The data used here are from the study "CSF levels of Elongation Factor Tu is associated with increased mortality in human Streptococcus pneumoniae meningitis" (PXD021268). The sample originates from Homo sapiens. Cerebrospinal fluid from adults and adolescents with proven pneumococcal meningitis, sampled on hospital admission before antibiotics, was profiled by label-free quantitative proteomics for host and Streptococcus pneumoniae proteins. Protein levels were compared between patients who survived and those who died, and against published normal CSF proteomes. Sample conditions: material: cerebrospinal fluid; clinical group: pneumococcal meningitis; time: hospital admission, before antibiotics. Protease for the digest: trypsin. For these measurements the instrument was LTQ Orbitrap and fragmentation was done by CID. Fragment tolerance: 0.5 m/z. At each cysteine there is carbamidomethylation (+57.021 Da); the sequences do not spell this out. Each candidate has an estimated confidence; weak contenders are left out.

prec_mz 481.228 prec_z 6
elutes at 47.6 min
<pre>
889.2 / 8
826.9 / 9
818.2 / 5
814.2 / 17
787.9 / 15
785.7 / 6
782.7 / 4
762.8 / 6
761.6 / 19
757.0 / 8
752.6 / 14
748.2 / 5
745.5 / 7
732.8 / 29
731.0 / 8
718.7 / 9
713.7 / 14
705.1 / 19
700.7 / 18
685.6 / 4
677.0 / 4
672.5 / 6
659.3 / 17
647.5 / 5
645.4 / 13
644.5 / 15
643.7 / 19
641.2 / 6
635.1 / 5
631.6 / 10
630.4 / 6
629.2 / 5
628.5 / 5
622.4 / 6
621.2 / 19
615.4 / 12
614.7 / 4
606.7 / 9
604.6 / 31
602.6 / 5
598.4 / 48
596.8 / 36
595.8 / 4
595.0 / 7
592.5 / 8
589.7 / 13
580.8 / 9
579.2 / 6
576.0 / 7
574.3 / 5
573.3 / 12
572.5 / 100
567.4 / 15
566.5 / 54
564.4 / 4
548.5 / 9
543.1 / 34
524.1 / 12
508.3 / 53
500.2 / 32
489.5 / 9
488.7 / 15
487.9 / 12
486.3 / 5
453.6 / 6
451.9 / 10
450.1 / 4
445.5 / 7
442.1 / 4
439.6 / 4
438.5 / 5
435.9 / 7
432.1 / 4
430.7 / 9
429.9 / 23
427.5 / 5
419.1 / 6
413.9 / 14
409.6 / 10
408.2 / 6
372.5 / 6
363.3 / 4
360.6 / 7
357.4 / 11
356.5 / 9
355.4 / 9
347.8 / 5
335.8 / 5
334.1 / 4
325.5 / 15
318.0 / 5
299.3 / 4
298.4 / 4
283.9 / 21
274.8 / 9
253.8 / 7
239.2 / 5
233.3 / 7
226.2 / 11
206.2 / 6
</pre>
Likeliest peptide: THTCPPCPAPELLGGPSVFLFPPKPK, carrying a calcium ion in place of two protons (+37.947 Da) at an undetermined site
Confidence in the match: 90%
Could also be: none close
Assignments: 239.2 b2; 283.9 y5^2; 357.4 y6^2; 372.5 y3; 500.2 b4; 548.5 y5-H2O; 566.5 y5; 567.4 y5 iso1; 713.7 y6; 814.2 b15^2